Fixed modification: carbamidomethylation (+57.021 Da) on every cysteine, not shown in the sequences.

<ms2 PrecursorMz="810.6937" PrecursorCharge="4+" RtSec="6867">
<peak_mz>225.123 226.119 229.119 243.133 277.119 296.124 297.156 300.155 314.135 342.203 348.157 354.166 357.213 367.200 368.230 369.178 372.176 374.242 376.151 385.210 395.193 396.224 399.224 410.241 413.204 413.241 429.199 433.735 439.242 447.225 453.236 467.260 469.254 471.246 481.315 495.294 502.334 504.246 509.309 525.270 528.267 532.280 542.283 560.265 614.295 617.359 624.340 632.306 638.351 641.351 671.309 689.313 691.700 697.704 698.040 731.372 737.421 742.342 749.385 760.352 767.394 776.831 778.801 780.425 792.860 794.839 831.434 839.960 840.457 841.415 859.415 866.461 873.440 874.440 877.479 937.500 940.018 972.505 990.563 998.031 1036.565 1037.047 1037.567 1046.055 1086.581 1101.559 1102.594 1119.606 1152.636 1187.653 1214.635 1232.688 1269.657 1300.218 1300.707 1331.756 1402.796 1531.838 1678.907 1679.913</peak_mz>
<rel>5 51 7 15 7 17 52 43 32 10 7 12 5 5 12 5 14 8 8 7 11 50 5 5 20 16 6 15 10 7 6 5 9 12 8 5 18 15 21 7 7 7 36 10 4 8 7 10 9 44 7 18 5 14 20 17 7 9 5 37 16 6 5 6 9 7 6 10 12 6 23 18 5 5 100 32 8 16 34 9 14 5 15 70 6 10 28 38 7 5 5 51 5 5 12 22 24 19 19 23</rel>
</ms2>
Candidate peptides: {"AVEIEVPQAVLPDTVFEAVIELPYDKQVK": 0.99}
Molecular formula: C150H239N33O46
Monoisotopic mass: 3238.7377 Da
Error: +2.5 ppm
Matched intensity: 75%
Backbone bonds with an ion: 21 of 28
Species: Chlamydomonas reinhardtii
Observed mass: 3238.746 Da
Peak identities: 225.123 [int(EI-18)]; 226.119 [int(PQ)]; 229.119 [int(VE)]; 243.133 [int(EI)]; 277.119 [int(FE)]; 296.124 [int(PDT-18)]; 297.156 [int(PQA)]; 300.155 [b3]; 314.135 [int(PDT)]; 342.203 [int(VEI)]; 348.157 [int(FEA)]; 354.166 [int(EIE-18)]; 357.213 [y3-17]; 372.176 [int(EIE)]; 374.242 [y3]; 376.151 [int(PYD)]; 396.224 [int(VPQA)]; 413.204 [int(PDTV)]; 413.241 [b4]; 439.242 [y7^2]; 447.225 [int(VFEA)]; 471.246 [int(VEIE)]; 502.334 [y4]; 504.246 [int(PYDK)]; 509.309 [int(PQAVL)]; 542.283 [b5]; 617.359 [y5]; 632.306 [int(PYDKQ)]; 641.351 [b6]; 689.313 [int(PDTVFE)]; 697.704 [y18^3]; 698.040 [y18^3 M+1]; 731.372 [int(PYDKQV)]; 780.425 [y6]; 839.960 [y14^2]; 840.457 [y14^2 M+1]; 866.461 [b8]; 877.479 [y7]; 937.500 [b9]; 940.018 [y16^2]; 990.563 [y8]; 1036.565 [b10]; 1037.047 [y18-18^2]; 1037.567 [b10 M+1]; 1046.055 [y18^2]; 1102.594 [y19^2]; 1119.606 [y9]; 1187.653 [y21^2]; 1232.688 [y10]; 1331.756 [y11]; 1402.796 [y12]; 1531.838 [y13]; 1678.907 [y14]; 1679.913 [y14 M+1]

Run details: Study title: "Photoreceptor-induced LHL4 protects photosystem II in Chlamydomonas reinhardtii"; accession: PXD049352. Sample: Chlamydomonas reinhardtii. Enzyme: trypsin. Instrument: Orbitrap Exploris 480.